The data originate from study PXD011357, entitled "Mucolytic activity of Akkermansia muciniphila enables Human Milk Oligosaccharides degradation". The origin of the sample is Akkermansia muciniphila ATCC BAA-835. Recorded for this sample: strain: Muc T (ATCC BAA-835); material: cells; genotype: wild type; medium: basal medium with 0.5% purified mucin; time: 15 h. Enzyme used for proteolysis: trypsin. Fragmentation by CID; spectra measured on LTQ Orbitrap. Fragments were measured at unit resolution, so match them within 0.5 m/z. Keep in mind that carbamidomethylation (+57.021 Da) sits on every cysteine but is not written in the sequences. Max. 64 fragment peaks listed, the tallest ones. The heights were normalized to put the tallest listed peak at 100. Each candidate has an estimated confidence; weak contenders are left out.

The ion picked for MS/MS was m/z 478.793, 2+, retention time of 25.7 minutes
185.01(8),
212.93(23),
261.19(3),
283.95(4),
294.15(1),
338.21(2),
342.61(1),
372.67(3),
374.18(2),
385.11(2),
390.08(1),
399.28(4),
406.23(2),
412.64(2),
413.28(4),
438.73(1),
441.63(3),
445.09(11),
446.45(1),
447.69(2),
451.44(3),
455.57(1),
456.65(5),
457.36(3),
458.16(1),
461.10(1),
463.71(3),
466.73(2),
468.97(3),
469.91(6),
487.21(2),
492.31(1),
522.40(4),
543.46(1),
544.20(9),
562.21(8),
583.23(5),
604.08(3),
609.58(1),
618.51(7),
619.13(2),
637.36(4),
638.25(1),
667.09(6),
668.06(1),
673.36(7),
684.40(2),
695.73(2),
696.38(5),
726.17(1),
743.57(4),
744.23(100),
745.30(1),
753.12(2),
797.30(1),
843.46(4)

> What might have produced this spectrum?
{"LVAEGLIGGK": "secure, 99%"}

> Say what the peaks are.
185.01 a2+; 212.93 b2+; 261.19 y3+; 283.95 b3+; 372.67 y8++; 374.18 y4+; 385.11 a4+; 544.20 y6+; 583.23 b6+; 673.36 y7+; 696.38 b7+; 744.23 y8+; 745.30 y8+ isotope; 843.46 y9+

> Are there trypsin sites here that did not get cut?
Zero.